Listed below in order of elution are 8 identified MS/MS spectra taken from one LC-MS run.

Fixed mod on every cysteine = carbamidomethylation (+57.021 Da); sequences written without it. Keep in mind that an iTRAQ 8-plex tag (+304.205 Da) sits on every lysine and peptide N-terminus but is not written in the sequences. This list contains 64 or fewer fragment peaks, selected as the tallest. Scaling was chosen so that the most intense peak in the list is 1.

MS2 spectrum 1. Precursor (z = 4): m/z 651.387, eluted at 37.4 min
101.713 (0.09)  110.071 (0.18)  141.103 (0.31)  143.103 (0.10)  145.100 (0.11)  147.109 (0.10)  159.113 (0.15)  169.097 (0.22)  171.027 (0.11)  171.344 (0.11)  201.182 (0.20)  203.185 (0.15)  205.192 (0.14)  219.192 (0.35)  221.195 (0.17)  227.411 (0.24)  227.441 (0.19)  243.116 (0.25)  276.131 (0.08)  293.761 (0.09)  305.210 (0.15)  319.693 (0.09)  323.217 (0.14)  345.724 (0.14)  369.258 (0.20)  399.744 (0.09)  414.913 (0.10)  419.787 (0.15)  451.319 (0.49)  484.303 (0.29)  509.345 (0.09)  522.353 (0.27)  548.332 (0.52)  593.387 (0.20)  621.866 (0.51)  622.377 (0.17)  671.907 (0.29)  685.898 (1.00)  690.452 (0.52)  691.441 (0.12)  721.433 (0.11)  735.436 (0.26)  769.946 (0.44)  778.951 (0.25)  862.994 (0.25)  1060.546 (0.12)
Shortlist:
1. KTEQFQVSVSVAPAAK (secure, 99%)
Modified residues: only the fixed ones
Neutral mass: 2601.519 Da
Order not shown by the fragments: V9-A12
Explained peaks:
* 451.32 = y1
* 522.35 = y2
* 593.39 = y3
* 690.45 = y4
* 345.72 = y4++
* 369.26 = b1++
* 419.79 = b2++
* 484.30 = b3++
* 548.33 = b4++
* 621.87 = b5++
* 685.90 = b6++
* 735.44 = b7++
* 778.95 = b8++
* 671.91 = y11-H2O++
* 769.95 = b8-H2O++
* 862.99 = b10-H2O++
* 141.10 = int(AP-CO)
* 169.10 = int(AP)
* 276.13 = int(QF)
* 305.21 = intact tag

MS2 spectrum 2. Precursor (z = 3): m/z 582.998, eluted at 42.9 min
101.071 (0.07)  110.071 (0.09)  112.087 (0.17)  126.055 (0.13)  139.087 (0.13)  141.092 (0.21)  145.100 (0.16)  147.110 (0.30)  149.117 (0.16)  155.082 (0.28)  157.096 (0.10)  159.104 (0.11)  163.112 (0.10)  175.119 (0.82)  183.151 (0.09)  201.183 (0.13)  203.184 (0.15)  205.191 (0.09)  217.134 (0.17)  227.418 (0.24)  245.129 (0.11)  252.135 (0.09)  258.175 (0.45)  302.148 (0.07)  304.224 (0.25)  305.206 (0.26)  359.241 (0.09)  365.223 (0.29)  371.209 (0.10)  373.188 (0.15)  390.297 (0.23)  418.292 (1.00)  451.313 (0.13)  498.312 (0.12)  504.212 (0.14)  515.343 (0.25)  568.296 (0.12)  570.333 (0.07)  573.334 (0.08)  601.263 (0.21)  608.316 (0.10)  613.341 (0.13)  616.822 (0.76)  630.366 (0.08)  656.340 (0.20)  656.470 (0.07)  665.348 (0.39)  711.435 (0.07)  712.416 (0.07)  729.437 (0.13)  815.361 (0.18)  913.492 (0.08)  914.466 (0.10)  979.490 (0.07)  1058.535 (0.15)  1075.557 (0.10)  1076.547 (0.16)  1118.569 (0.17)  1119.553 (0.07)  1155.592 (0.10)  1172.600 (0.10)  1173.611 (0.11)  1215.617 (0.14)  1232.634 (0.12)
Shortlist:
1. LPPGFSDVDALRR (secure, 99%)
Modified residues: only the fixed ones
Neutral mass: 1745.972 Da
Order not shown by the fragments: G4-D7, A10-R12
Explained peaks:
* 175.12 = y1
* 258.18 = y4++
* 630.37 = y5
* 729.44 = y6
* 365.22 = y6++
* 568.30 = y10++
* 616.82 = y11++
* 665.35 = y12++
* 418.29 = b1
* 515.34 = b2
* 1232.63 = b9
* 498.31 = y4-NH3
* 613.34 = y5-NH3
* 711.44 = y6-H2O
* 712.42 = y6-NH3
* 913.49 = y8-H2O
* 914.47 = y8-NH3
* 1118.57 = y10-NH3
* 1215.62 = y11-NH3
* 608.32 = y11-NH3++
* 656.34 = y12-H2O++
* 390.30 = a1
* 155.08 = int(PG)
* 252.14 = int(PPG)
* 302.15 = int(PGF)
* 504.21 = int(PGFSD)
* 601.26 = int(PPGFSD)
* 112.09 = immonium R-NH3

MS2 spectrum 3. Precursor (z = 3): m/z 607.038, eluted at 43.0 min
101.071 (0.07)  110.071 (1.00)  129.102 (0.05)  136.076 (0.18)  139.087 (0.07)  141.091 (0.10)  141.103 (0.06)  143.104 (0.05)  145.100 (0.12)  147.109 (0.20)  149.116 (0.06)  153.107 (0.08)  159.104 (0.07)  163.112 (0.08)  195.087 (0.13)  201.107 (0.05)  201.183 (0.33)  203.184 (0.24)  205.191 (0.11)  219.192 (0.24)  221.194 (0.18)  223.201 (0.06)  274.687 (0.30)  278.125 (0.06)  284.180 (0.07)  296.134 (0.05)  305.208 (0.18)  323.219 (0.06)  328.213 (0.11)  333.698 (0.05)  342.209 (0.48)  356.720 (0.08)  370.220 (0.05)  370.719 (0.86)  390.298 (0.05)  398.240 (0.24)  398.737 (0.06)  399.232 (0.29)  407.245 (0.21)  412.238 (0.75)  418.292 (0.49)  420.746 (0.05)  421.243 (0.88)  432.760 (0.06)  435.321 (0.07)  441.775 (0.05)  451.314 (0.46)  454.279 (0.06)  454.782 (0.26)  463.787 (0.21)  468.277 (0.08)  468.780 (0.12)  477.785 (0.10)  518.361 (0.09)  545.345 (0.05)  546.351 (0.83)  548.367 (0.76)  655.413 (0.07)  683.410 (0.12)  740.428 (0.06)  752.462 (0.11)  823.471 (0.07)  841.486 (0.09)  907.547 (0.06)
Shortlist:
1. LQHGTILGFPK (secure, 99%)
Modified residues: only the fixed ones
Neutral mass: 1818.092 Da
Order not shown by the fragments: G8-F9
Explained peaks:
* 451.31 = y1
* 548.37 = y2
* 274.69 = y2++
* 752.46 = y4
* 418.29 = b1
* 546.35 = b2
* 683.41 = b3
* 342.21 = b3++
* 740.43 = b4
* 370.72 = b4++
* 841.49 = b5
* 421.24 = b5++
* 477.79 = b6++
* 333.70 = b3-NH3++
* 823.47 = b5-H2O
* 412.24 = b5-H2O++
* 468.78 = b6-H2O++
* 390.30 = a1
* 518.36 = a2
* 655.41 = a3
* 195.09 = int(HG)
* 278.13 = int(HGT-H2O)
* 296.13 = int(HGT)
* 101.07 = immonium Q
* 110.07 = immonium H
* 305.21 = intact tag

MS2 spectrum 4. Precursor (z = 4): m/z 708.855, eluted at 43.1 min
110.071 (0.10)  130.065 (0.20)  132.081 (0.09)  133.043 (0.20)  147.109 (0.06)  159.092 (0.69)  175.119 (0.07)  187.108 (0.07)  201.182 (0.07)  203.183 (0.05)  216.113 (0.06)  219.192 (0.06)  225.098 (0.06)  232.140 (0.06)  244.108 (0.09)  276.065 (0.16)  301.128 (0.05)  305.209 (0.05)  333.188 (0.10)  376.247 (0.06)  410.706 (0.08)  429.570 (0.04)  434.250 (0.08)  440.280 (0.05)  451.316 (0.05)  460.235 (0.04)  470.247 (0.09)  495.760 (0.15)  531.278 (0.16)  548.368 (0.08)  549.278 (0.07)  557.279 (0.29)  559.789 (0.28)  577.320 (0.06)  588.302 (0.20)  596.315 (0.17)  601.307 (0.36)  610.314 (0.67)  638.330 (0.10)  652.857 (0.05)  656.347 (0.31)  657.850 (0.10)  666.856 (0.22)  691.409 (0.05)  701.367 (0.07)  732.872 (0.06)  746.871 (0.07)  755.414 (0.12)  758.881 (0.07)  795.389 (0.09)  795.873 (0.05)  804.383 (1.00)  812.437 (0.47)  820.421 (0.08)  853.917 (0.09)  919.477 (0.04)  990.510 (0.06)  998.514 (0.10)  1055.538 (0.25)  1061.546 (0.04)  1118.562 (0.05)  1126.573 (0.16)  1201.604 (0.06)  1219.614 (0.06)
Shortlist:
1. EDRDVAAGTLCDVAGWGVVSHTGR (secure, 99%)
Modified residues: only the fixed ones
Neutral mass: 2831.391 Da
Order not shown by the fragments: R3-D4
Explained peaks:
* 175.12 = y1
* 232.14 = y2
* 333.19 = y3
* 470.25 = y4
* 557.28 = y5
* 656.35 = y6
* 755.41 = y7
* 812.44 = y8
* 998.51 = y9
* 1055.54 = y10
* 1126.57 = y11
* 434.25 = b1
* 549.28 = b2
* 410.71 = b4++
* 919.48 = b5
* 990.51 = b6
* 495.76 = b6++
* 1061.55 = b7
* 531.28 = b7++
* 1118.56 = b8
* 559.79 = b8++
* 1219.61 = b9
* 610.31 = b9++
* 666.86 = b10++
* 746.87 = b11++
* 804.38 = b12++
* 853.92 = b13++
* 638.33 = y6-H2O
* 1201.60 = b9-H2O
* 601.31 = b9-H2O++
* 657.85 = b10-H2O++
* 795.87 = b12-NH3++
* 187.11 = int(VS)
* 216.11 = int(GW-CO)
* 225.10 = int(SH)
* 244.11 = int(GW)
* 276.07 = int(CD)
* 301.13 = int(GWG)
* 110.07 = immonium H
* 133.04 = immonium C(cam)
* 159.09 = immonium W

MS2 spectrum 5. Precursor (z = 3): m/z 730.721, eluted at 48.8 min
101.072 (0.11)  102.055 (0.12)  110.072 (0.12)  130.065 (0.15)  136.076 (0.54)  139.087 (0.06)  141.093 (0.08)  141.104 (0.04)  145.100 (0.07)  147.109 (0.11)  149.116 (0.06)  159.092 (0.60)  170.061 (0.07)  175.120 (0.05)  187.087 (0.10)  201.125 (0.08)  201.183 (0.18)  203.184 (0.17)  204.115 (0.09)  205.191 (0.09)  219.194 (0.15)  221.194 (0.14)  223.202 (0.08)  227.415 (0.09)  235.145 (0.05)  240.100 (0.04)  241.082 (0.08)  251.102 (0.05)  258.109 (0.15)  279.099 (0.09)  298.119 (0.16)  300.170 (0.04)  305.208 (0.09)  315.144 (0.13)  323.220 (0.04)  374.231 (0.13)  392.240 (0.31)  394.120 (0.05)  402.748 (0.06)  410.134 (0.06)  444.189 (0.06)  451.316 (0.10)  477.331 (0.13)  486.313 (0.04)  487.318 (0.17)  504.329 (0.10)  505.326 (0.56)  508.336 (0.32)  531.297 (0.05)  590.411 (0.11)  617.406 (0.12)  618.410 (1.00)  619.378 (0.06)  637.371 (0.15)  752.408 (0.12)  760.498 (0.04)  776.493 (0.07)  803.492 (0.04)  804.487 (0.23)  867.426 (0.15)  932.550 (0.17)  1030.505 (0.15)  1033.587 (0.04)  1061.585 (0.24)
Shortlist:
1. SIIWQEVYDDEGK (secure, 99%)
Modified residues: only the fixed ones
Neutral mass: 2189.141 Da
Order not shown by the fragments: none
Explained peaks:
* 451.32 = y1
* 508.34 = y2
* 637.37 = y3
* 752.41 = y4
* 867.43 = y5
* 1030.51 = y6
* 392.24 = b1
* 505.33 = b2
* 618.41 = b3
* 804.49 = b4
* 932.55 = b5
* 1061.59 = b6
* 619.38 = y3-H2O
* 487.32 = b2-H2O
* 477.33 = a2
* 590.41 = a3
* 776.49 = a4
* 1033.59 = a6
* 258.11 = int(QE)
* 300.17 = int(IW)
* 315.14 = int(WQ)
* 394.12 = int(YDD)
* 101.07 = immonium Q
* 102.06 = immonium E
* 136.08 = immonium Y
* 159.09 = immonium W
* 305.21 = intact tag

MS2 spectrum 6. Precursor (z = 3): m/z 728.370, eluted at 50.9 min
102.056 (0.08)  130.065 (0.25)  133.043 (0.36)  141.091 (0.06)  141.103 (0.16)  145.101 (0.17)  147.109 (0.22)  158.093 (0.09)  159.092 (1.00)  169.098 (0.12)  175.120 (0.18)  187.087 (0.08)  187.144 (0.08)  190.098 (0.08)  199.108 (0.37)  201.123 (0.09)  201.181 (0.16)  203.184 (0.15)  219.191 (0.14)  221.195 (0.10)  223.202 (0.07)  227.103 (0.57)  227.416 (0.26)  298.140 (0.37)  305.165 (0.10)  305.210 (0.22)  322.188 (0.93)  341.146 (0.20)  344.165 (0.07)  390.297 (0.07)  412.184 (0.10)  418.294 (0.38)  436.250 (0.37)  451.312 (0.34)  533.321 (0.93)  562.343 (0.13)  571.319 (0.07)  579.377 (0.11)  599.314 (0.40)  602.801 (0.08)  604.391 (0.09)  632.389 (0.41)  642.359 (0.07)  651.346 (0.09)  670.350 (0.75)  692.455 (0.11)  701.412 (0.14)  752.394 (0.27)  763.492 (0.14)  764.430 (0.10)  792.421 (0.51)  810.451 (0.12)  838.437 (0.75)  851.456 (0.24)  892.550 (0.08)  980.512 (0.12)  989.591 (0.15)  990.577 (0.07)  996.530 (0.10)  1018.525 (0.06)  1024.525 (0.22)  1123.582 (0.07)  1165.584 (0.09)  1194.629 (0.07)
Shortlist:
1. IDVCPENAEVTLTDFR (secure, 99%)
Modified residues: only the fixed ones
Neutral mass: 2182.088 Da
Order not shown by the fragments: P5-E6, N7-A8, L12-D14
Explained peaks:
* 175.12 = y1
* 322.19 = y2
* 651.35 = y5
* 752.39 = y6
* 851.46 = y7
* 980.51 = y8
* 1165.58 = y10
* 418.29 = b1
* 533.32 = b2
* 632.39 = b3
* 792.42 = b4
* 1018.53 = b6
* 158.09 = y1-NH3
* 305.17 = y2-NH3
* 390.30 = a1
* 604.39 = a3
* 764.43 = a4
* 341.15 = int(PEN)
* 412.18 = int(PENA)
* 102.06 = immonium E
* 133.04 = immonium C(cam)
* 305.21 = intact tag
Apparently also in the isolation window: MYAPAWVAPEALQK (3+, m/z 728.41): y2 579.38, b2 599.31, b3 670.35, y4 763.49, b5 838.44, y6 989.59, b6 1024.53, b8 1194.63

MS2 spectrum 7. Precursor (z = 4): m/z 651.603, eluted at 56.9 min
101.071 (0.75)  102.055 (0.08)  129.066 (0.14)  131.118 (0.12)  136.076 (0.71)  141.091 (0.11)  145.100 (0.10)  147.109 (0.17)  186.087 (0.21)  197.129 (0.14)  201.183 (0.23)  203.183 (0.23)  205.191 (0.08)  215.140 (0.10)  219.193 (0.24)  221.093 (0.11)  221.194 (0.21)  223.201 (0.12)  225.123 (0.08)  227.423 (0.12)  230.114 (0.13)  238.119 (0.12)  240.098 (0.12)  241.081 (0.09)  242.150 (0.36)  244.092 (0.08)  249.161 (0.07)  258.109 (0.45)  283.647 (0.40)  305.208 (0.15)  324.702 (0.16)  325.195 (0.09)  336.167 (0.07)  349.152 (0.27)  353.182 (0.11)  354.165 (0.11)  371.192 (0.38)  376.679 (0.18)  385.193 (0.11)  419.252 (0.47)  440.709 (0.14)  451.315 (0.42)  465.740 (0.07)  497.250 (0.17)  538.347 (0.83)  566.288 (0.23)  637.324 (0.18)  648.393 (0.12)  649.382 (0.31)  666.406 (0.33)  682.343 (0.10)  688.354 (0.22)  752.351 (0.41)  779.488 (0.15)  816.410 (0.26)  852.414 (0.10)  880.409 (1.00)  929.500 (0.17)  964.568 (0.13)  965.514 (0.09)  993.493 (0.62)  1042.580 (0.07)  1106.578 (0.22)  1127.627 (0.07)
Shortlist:
1. NM(ox)ADQIIQEIYGQIQSK (secure, 99%)
Modified residues: oxidation on M2
Neutral mass: 2602.383 Da
Order not shown by the fragments: Q8-I10, G12-Q13
Explained peaks:
* 451.32 = y1
* 538.35 = y2
* 666.41 = y3
* 779.49 = y4
* 964.57 = y6
* 1127.63 = y7
* 419.25 = b1
* 566.29 = b2
* 637.32 = b3
* 752.35 = b4
* 880.41 = b5
* 993.49 = b6
* 1106.58 = b7
* 648.39 = y3-H2O
* 649.38 = y3-NH3
* 324.70 = y3-H2O++
* 325.20 = y3-NH3++
* 688.35 = b4-CH4SO
* 816.41 = b5-CH4SO
* 929.50 = b6-CH4SO
* 1042.58 = b7-CH4SO
* 852.41 = a5
* 186.09 = int(GQ)
* 221.09 = int(YG)
* 230.11 = int(QE-CO)
* 240.10 = int(QE-H2O)
* 242.15 = int(QI)
* 244.09 = int(DQ)
* 258.11 = int(QE)
* 353.18 = int(IQE-H2O)
* 371.19 = int(IQE)
* 101.07 = immonium Q
* 102.06 = immonium E
* 136.08 = immonium Y

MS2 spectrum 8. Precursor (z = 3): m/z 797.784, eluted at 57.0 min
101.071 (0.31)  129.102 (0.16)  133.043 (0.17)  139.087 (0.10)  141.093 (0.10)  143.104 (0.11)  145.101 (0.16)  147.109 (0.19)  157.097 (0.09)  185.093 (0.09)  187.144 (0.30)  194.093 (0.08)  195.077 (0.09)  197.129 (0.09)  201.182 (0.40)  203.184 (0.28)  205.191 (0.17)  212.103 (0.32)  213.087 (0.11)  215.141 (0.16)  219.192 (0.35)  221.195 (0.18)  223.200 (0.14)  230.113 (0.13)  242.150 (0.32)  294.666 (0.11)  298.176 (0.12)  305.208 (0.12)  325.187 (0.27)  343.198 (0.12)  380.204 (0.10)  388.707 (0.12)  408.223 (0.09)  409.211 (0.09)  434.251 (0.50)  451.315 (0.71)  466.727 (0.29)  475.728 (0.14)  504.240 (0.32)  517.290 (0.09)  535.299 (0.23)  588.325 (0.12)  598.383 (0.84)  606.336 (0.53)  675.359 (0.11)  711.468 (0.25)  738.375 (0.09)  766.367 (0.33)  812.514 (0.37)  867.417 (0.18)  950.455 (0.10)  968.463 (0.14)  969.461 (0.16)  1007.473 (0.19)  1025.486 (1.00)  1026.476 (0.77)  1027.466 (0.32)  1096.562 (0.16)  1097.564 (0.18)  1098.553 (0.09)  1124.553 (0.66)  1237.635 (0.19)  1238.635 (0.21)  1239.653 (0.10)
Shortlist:
1. ETACTTGVLQTLTLFK (secure, 99%)
Modified residues: only the fixed ones
Neutral mass: 2390.330 Da
Order not shown by the fragments: Q10-L12
Explained peaks:
* 451.32 = y1
* 598.38 = y2
* 711.47 = y3
* 812.51 = y4
* 434.25 = b1
* 535.30 = b2
* 606.34 = b3
* 766.37 = b4
* 867.42 = b5
* 968.46 = b6
* 1025.49 = b7
* 1124.55 = b8
* 1237.64 = b9
* 517.29 = b2-H2O
* 588.33 = b3-H2O
* 950.46 = b6-H2O
* 1007.47 = b7-H2O
* 738.38 = a4
* 1096.56 = a8
* 129.10 = int(GV-CO)
* 157.10 = int(GV)
* 212.10 = int(QT-H2O)
* 230.11 = int(QT)
* 242.15 = int(LQ)
* 325.19 = int(LQT-H2O)
* 343.20 = int(LQT)
* 101.07 = immonium Q
* 133.04 = immonium C(cam)
* 969.46 = b6 iso1
* 1097.56 = a8 iso1
* 1238.64 = b9 iso1

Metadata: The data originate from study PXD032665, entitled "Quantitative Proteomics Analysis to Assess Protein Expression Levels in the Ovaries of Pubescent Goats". The sample material stems from Capra hircus. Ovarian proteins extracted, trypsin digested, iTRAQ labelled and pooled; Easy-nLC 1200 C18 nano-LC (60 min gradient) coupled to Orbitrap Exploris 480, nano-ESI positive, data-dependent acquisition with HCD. Experimental condition: strain: Anhui white goat; material: ovary; itraq mix: prepubertal and pubertal ovaries. enzyme=trypsin.